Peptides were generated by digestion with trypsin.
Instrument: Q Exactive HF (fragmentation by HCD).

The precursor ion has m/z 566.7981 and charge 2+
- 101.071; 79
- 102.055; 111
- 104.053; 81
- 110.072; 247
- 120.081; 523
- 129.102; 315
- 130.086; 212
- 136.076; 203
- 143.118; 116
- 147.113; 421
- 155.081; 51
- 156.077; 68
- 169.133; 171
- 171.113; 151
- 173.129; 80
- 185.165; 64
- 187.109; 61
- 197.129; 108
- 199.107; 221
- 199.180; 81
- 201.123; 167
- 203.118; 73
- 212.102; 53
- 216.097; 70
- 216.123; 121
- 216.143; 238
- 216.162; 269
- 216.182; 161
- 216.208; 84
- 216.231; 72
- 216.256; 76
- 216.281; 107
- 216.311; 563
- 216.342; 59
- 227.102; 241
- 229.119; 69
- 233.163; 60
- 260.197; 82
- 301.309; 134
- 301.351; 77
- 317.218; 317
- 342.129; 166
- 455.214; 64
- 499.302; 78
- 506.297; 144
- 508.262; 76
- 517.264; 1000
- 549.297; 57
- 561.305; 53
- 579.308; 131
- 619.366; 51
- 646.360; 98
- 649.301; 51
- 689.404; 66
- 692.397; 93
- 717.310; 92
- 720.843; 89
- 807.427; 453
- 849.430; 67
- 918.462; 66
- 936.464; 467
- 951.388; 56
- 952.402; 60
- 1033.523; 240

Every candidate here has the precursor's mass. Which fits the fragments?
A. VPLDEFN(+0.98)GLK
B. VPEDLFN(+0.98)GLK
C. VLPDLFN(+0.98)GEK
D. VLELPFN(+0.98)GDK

B

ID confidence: 98%
Peak assignments:
m/z 102.055: imm E
m/z 120.081: imm F
m/z 129.102: y1-H2O
m/z 130.086: y1-NH3
m/z 143.118: int GL-CO
m/z 147.113: y1
m/z 169.133: a2
m/z 171.113: int GL
m/z 197.129: b2
m/z 199.107: int PE-CO
m/z 201.123: int DL-CO
m/z 227.102: int PE
m/z 229.119: int DL
m/z 260.197: y2
m/z 317.218: y3
m/z 342.129: int PED
m/z 455.214: int PEDL
m/z 508.262: y9-H2O^2
m/z 517.264: y9^2
m/z 579.308: y5
m/z 692.397: y6
m/z 717.310: int PEDLFN(+0.98)
m/z 807.427: y7
m/z 918.462: y8-H2O
m/z 936.464: y8
m/z 1033.523: y9